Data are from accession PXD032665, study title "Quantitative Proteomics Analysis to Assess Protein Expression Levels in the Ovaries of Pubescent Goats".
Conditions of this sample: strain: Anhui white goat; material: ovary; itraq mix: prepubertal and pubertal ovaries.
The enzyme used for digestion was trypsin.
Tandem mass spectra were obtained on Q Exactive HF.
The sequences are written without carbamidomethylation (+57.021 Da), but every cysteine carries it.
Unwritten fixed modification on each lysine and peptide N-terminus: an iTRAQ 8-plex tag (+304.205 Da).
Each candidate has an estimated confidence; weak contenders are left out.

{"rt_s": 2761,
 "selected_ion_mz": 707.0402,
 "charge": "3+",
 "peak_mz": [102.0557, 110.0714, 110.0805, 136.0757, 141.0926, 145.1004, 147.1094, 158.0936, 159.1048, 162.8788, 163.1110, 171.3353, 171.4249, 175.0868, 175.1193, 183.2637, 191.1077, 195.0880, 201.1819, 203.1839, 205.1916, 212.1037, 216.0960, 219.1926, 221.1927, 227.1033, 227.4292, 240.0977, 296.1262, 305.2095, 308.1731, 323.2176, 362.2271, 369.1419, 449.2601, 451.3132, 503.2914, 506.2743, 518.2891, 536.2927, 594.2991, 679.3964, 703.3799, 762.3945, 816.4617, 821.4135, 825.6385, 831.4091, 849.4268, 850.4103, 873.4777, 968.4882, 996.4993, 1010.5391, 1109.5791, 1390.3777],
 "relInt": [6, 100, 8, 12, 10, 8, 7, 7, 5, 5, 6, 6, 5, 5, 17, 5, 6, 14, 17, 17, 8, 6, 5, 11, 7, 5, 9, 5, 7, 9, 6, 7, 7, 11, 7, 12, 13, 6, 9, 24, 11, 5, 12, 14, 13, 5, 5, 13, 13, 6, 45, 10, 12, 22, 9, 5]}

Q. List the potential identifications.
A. GSSPESFIHGIAESQLR - 99%

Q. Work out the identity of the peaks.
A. 110.0714 -> Imm-H, 873.4777 -> y8+, 536.2927 -> b3+, 1010.5391 -> y9+, 175.1193 -> y1+, 195.0880 -> internal HG, 762.3945 -> b5+, 503.2914 -> y4+, 849.4268 -> b6+, 831.4091 -> b6-H2O+, 816.4617 -> y7+, 703.3799 -> y6+, 996.4993 -> b7+, 1109.5791 -> b8+, 518.2891 -> b3-H2O+, 158.0936 -> y1-NH3+, 362.2271 -> b1+, 449.2601 -> b2+, 308.1731 -> internal IHG, 102.0557 -> Imm-E, 227.1033 -> internal PE, 216.0960 -> internal SQ

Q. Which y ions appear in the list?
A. y1, y4, y6, y7, y8 and y9.

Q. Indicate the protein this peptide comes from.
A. Dedicator of cytokinesis 11 (DOCK11, A0A452G056), residues 443 to 459.

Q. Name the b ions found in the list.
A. b1, b2, b3, b5, b6, b7 and b8.

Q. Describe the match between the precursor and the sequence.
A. m/z (calc) = 707.0410; error = -1.2 ppm.